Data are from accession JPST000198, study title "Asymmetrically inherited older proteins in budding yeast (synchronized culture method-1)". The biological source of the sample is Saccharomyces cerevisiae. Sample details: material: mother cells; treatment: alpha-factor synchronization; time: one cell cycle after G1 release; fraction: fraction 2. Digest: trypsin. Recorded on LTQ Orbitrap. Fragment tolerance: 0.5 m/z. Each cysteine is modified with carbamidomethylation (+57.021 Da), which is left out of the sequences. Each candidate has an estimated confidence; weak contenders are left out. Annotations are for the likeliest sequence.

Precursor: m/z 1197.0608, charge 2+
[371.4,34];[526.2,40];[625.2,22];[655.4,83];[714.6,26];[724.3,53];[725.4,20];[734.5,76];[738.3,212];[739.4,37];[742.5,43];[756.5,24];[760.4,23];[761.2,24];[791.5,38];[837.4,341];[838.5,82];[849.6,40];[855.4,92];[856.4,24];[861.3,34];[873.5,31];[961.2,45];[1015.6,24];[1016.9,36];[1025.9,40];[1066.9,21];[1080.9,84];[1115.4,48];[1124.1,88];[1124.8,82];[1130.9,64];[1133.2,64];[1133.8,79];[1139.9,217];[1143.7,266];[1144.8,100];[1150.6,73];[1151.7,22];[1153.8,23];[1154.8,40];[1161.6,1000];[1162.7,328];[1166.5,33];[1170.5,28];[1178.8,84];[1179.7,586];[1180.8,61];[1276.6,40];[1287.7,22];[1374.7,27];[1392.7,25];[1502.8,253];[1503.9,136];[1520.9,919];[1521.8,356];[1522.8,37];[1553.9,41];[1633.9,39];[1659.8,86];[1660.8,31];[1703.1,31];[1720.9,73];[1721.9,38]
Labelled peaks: 371.4 = y3 | 734.5 = y6 | 849.6 = y7 | 1161.6 = y10 | 1276.6 = y11 | 1520.9 = y13 | 761.2 = y13^2+ | 1633.9 = y14 | 1720.9 = y15 | 861.3 = y15^2+ | 961.2 = y17^2+ | 1139.9 = y20^2+ | 760.4 = b7 | 873.5 = b8 | 1659.8 = b15 | 1124.1 = b20^2+ | 1143.7 = y10-H2O | 1502.8 = y13-H2O | 655.4 = b6-H2O | 742.5 = b7-H2O | 855.4 = b8-H2O | 1080.9 = b19^2+ or y19-H2O^2+ | 856.4 = b8-H2O isotope | 1144.8 = y10-H2O isotope | 1162.7 = y10 isotope | 1503.9 = y13-H2O isotope | 1521.8 = y13 isotope | 1660.8 = b15 isotope | 1721.9 = y15 isotope
Top hit: DVEETVSIPFDPSKDTFDHSK [secure]
Molecular formula: C105H157N25O39 | Precursor error: -0.0 ppm | Intensity explained: 65% | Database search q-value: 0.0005 | Protein match: Endoplasmic reticulum transmembrane helix translocase (SPF1, P39986) | Protein positions: 736-756 | Taxon: Saccharomyces cerevisiae | Precursor neutral mass: 2392.107 Da | Order taken from the database: V2-E4, T5-V6, P9-F10, P12-K14, T16-D18, H19-S20